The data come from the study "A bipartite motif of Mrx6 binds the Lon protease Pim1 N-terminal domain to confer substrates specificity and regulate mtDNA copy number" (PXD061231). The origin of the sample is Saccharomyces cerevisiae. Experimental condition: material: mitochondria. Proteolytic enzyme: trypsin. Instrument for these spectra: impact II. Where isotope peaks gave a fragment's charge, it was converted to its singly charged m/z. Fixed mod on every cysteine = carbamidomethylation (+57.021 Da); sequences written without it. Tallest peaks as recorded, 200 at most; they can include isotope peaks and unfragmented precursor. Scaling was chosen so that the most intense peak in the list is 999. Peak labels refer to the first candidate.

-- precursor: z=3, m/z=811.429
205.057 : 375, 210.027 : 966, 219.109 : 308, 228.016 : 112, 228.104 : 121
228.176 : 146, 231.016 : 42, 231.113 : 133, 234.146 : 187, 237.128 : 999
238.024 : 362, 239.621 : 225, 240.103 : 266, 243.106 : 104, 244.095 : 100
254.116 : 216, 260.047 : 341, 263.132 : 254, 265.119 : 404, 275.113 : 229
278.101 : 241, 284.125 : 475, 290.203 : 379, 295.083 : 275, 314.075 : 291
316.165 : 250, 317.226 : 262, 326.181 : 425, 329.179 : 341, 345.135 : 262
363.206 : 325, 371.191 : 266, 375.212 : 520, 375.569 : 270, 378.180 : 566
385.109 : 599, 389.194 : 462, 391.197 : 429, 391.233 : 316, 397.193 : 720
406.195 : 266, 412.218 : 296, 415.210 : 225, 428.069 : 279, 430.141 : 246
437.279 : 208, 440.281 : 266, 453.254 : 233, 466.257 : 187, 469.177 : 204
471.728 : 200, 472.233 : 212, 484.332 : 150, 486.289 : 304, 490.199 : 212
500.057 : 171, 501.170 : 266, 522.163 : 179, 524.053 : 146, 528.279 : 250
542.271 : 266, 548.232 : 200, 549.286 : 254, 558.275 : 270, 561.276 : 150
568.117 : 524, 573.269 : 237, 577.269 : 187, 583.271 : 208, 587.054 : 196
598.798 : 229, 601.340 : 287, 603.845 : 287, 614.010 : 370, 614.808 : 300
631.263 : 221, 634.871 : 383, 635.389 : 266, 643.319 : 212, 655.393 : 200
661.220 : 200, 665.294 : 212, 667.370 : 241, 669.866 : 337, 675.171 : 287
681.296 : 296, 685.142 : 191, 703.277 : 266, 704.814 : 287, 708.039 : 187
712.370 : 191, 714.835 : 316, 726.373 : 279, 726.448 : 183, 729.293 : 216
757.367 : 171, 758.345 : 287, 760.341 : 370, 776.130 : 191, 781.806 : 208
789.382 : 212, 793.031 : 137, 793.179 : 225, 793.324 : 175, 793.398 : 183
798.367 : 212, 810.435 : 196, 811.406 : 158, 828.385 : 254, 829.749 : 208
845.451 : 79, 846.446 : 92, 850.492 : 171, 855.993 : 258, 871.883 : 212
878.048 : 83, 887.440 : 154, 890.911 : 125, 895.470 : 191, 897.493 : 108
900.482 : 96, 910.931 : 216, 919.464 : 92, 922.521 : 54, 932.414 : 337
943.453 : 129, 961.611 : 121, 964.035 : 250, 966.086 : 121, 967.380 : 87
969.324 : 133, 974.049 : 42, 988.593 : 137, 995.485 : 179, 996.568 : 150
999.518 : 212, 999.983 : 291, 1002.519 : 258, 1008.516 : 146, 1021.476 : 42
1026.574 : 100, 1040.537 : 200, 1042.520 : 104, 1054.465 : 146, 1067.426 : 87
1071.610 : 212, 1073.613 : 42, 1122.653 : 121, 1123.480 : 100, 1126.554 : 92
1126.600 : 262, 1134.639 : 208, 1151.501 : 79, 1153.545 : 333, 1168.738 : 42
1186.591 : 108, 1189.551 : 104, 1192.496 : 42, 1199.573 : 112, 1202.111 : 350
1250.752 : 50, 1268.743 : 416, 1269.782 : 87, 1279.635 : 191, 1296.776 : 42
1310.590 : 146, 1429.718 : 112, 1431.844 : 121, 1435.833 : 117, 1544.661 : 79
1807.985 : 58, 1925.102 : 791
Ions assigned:
y2: 234.15
a2: 237.13
b2: 265.12
b4-H2O: 490.20
y11++: 634.87
y20-NH3++: 1126.60
y11-H2O: 1250.75
y11: 1268.74
y12: 1431.84
y17: 1925.10
Sequence: YTDQPEGPIYPLDVLRLDISK
Conf.: toss-up, 60%
Runners-up: n/a